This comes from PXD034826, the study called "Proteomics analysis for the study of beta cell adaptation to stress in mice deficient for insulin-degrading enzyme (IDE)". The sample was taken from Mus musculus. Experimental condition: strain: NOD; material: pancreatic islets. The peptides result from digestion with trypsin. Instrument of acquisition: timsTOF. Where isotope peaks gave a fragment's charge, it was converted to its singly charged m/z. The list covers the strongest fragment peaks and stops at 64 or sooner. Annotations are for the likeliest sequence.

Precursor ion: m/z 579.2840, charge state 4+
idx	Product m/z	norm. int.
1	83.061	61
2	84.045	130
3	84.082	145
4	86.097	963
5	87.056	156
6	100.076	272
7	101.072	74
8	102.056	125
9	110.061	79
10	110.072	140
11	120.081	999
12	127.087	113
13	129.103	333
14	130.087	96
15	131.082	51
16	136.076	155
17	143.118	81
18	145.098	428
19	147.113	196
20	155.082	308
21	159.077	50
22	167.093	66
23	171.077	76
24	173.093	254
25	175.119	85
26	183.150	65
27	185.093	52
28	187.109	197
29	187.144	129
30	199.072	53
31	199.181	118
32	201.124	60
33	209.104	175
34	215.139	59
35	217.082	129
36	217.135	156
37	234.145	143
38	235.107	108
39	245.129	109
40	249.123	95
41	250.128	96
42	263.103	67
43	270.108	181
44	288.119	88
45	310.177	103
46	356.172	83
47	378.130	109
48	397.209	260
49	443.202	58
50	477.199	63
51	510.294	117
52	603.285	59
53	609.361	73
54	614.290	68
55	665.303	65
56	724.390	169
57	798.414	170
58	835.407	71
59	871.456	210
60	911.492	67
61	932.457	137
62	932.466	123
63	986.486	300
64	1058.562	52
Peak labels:
imm. F	120.081
imm. L/I	86.097
y1-H2O	129.103
y1	147.113
internal SAE-H2O	270.108
b2	209.104
y7	798.414
imm. N	87.056
imm. K-NH3	84.082
y2	234.145
imm. H	110.072
imm. E-H2O	84.045
imm. E	102.056
y1-NH3	130.087
internal SAE	288.119
b3	356.172
y5	614.290
y8	911.492
b4	443.202
y9	1058.562
Proposed peptide: AHFSISNSAEDPFIAIH(+57.02)ADSK [30%]; alternatively AHFSISNSAEDPFIAIHAD(+57.02)SK [10%]